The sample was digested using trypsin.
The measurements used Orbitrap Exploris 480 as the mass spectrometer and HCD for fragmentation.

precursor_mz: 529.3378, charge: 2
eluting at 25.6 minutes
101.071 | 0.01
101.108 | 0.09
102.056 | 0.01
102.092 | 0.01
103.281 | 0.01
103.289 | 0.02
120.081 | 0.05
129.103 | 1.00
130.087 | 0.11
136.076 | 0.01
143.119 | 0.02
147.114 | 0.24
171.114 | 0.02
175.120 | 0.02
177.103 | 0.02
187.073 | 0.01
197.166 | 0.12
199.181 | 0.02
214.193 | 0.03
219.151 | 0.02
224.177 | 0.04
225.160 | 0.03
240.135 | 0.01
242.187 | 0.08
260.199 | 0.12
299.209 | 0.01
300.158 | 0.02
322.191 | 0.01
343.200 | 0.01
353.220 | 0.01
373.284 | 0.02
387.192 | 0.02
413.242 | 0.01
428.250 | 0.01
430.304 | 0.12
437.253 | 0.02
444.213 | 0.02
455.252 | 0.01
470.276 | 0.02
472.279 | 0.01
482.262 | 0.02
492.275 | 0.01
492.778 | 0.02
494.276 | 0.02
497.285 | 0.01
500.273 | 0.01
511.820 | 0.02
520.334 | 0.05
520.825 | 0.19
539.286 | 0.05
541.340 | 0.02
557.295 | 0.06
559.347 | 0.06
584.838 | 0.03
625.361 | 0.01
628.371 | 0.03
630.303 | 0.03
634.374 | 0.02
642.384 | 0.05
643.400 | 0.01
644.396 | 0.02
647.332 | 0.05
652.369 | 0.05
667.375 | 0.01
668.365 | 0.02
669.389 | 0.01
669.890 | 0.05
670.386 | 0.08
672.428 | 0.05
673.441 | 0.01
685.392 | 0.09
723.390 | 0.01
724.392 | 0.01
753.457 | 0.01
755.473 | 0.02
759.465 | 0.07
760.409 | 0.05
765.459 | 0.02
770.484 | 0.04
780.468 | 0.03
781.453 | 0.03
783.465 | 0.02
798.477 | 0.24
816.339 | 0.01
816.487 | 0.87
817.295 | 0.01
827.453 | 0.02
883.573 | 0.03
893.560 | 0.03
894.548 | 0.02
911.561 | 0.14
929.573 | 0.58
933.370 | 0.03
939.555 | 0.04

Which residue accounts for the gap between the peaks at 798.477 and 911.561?
A residue mass of 113.084, that of leucine or isoleucine (L/I), matches the observed gap of 113.084.

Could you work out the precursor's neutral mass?
Result 1056.661 Da; calc: (m/z − 1.00728) × 2.

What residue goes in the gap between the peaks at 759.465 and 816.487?
Gap: 57.022 | Match: glycine (G) | Residue mass: 57.021

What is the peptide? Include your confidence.
1. KLGSLEGLLK	confident

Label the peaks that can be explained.
101.108: a1, 102.056: immonium E, 129.103: y1-H2O, 130.087: y1-NH3, 143.119: int LG-CO, 147.114: y1, 171.114: int LG, 187.073: int EG, 214.193: a2, 224.177: b2-H2O, 225.160: b2-NH3, 242.187: b2, 260.199: y2, 299.209: b3, 300.158: int LEG, 343.200: b7++, 373.284: y3, 387.192: int GSLE, 413.242: int LEGL, 430.304: y4, 520.334: prec-H2O++, 520.825: prec-NH3++, 541.340: y5-H2O, 559.347: y5, 628.371: b6, 667.375: b7-H2O, 668.365: b7-NH3, 672.428: y6, 685.392: b7, 759.465: y7, 770.484: a8, 780.468: b8-H2O, 781.453: b8-NH3, 798.477: b8, 816.487: y8, 883.573: a9, 911.561: b9, 929.573: y9

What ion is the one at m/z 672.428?
m/z 672.428: y6, the last 6 residues (LEGLLK), charge 1+.

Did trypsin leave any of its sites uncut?
Yes; the enzyme missed 1, after K1.

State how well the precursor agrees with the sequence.
The computed m/z is 529.3344; the error is therefore +6.4 ppm.